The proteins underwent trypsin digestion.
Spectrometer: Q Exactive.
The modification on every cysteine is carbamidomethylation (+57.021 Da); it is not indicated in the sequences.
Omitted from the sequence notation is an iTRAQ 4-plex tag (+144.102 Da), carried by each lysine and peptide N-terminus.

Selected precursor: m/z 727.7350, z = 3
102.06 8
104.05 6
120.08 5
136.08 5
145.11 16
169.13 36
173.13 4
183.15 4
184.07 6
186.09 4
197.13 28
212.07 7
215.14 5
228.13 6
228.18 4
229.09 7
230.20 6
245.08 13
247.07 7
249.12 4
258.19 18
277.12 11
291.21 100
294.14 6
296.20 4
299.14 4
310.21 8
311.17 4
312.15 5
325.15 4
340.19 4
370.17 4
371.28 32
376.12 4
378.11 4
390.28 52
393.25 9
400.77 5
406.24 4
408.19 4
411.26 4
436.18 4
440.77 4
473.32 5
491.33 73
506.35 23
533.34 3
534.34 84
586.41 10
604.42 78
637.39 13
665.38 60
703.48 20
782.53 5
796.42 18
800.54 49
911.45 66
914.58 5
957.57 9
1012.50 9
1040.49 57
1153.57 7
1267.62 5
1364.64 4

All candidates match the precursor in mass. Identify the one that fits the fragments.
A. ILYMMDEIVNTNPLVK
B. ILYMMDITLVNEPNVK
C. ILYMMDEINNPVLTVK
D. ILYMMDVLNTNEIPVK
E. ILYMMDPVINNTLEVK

C, sequence ILYMMDEINNPVLTVK. A count of matched b and y ions gives 10 for A, 8 for B, 17 for C, 8 for D and 8 for E.

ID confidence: 99%
Matched peaks:
291.21: y1
390.28: y2
491.33: y3
604.42: y4
703.48: y5
800.54: y6
400.77: y6^2
914.58: y7
258.19: b1
371.28: b2
534.34: b3
665.38: b4
796.42: b5
911.45: b6
1040.49: b7
1153.57: b8
1267.62: b9
473.32: y3-H2O
586.41: y4-H2O
782.53: y6-H2O
1364.64: b10-NH3
230.20: a1
506.35: a3
637.39: a4
1012.50: a7
169.13: int(PV-CO)
197.13: int(PV)
215.14: int(LT)
228.13: int(IN)
229.09: int(NN)
245.08: int(DE)
247.07: int(MD)
310.21: int(PVL)
311.17: int(NPV)
376.12: int(MDE)
378.11: int(MMD)
411.26: int(PVLT)
102.06: Imm-E
104.05: Imm-M
136.08: Imm-Y
145.11: cleaved tag